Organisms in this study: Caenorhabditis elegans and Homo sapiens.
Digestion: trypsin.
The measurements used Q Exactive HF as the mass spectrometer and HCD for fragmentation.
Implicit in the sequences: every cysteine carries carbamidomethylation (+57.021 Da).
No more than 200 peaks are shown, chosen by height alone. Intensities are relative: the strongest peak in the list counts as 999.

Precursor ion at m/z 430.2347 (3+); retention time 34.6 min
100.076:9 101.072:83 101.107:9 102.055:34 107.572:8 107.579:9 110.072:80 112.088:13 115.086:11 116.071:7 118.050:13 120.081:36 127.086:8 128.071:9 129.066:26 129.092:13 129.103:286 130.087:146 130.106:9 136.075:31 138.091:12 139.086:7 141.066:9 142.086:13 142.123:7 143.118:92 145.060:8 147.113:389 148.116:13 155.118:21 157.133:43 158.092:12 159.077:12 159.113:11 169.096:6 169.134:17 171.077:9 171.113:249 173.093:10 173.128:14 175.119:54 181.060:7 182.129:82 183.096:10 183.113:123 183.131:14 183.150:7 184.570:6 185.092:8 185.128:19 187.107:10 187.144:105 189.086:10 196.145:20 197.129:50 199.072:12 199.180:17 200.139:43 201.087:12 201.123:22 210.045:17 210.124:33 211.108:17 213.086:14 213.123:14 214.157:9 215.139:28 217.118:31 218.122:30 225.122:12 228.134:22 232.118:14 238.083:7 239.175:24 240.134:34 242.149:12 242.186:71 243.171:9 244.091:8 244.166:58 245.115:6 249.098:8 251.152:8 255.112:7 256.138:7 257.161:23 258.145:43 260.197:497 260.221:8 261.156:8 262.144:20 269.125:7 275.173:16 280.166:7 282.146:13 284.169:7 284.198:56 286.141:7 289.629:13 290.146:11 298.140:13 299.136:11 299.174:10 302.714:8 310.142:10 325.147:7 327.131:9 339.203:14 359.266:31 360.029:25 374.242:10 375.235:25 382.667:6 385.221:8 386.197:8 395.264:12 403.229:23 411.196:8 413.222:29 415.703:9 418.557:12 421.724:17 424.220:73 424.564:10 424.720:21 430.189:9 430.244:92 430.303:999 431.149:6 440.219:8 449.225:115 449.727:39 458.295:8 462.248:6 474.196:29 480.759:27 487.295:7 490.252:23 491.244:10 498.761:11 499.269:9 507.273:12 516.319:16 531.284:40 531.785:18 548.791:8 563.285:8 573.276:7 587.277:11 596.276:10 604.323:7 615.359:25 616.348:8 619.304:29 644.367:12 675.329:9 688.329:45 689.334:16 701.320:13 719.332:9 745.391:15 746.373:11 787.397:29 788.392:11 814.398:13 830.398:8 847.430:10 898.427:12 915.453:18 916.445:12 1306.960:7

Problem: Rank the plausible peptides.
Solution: QVTISRDDVQK
Confidence: 99%

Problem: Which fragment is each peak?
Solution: 101.07 -> a1 | 101.11 -> imm K | 112.09 -> imm R-17 | 129.10 -> y1-18 | 130.09 -> y1-17 | 130.11 -> y1-18 iso1 | 138.09 -> y2^2 | 147.11 -> y1 | 148.12 -> y1 iso1 | 200.14 -> a2 | 210.12 -> b2-18 | 211.11 -> b2-17 | 228.13 -> b2 | 257.16 -> y2-18 | 258.15 -> y2-17 | 275.17 -> y2 | 374.24 -> y3 | 415.70 -> y7-17^2 | 424.22 -> y7^2 | 424.56 -> parent-17^3 | 424.72 -> y7^2 iso1 | 449.23 -> b8-18^2 | 449.73 -> b8-18^2 iso1 | 474.20 -> int(SRDD) | 480.76 -> y8^2 | 498.76 -> b9-18^2 | 531.28 -> y9^2 | 531.79 -> y9^2 iso1 | 563.29 -> b10-17^2 | 587.28 -> y5-17 | 830.40 -> y7-17 | 847.43 -> y7 | 898.43 -> b8-17 | 915.45 -> b8

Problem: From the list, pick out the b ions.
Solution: b2 and b8.

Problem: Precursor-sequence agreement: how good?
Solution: theoretical_mz=430.2334; error=+3.1 ppm.

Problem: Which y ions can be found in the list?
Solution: y1, y2, y3, y7, y8 and y9.